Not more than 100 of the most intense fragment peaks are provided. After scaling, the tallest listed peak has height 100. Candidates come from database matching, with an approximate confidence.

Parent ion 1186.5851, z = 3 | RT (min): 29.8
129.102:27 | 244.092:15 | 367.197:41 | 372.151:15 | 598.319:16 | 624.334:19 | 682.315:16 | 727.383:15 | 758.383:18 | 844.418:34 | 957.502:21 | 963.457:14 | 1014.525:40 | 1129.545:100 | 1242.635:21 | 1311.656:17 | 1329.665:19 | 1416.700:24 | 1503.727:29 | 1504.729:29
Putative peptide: GDFKPNVNEQPGSASVVQSISSSLN(deam)GIGYSGIGYK
Confidence in the match: 0.85
Modifications: deamidation on N25 | Explained intensity: 73% | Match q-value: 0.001
Peak labels:
* 129.102 = y1-H2O
* 244.092 = NE internal
* 367.197 = y3
* 372.151 = NEQ internal
* 624.334 = y6
* 682.315 = PNVNEQ internal
* 758.383 = b7
* 844.418 = y8
* 957.502 = y9
* 1014.525 = y10
* 1242.635 = y12
* 1311.656 = y13-H2O
* 1329.665 = y13
* 1416.700 = y14
* 1503.727 = y15
* 1504.729 = y15 isotope

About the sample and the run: Sample conditions: material: biological traces on historical clothing; extract: SDS-PAGE single band, trypsin digest. Peptides were generated by digestion with trypsin. The mass spectrometer used for acquisition was Orbitrap Astral.